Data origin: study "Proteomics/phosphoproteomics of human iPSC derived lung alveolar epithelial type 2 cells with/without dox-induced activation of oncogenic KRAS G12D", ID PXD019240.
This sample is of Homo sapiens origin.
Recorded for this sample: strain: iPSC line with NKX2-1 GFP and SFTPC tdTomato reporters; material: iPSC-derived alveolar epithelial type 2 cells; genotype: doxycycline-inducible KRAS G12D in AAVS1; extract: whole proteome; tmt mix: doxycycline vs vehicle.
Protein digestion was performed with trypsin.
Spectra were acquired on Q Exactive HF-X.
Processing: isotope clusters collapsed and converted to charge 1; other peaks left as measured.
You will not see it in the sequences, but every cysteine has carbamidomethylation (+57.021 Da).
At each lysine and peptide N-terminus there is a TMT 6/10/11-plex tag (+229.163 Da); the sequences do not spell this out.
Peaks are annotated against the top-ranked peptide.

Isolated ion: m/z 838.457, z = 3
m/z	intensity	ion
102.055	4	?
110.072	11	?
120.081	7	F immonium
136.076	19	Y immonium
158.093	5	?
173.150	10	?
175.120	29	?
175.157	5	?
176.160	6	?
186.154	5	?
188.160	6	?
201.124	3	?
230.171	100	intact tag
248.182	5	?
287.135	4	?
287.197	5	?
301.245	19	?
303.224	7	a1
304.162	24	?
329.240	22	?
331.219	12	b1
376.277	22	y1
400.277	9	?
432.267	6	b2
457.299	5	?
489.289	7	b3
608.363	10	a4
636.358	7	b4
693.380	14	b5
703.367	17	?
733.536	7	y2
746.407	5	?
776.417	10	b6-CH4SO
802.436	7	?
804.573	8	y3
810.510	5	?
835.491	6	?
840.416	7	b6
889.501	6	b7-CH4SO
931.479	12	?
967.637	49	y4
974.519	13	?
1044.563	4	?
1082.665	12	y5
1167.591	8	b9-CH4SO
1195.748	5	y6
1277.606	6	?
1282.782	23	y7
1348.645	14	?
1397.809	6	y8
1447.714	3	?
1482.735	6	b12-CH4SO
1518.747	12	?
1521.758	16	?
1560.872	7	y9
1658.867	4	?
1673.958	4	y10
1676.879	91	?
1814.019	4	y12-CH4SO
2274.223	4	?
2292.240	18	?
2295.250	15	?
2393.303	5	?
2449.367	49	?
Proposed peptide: TTGFGM(+15.99)IYDSLDYAKK
Posterior probability: 99%
Other possibilities: none close
Modifications: oxidation on M6; Chemical formula: C106[13C]12H184N21[15N]3O33S; Calculated mass: 2512.3492 Da; Matched intensity: 43%; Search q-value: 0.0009; Measured neutral mass: 2512.349 Da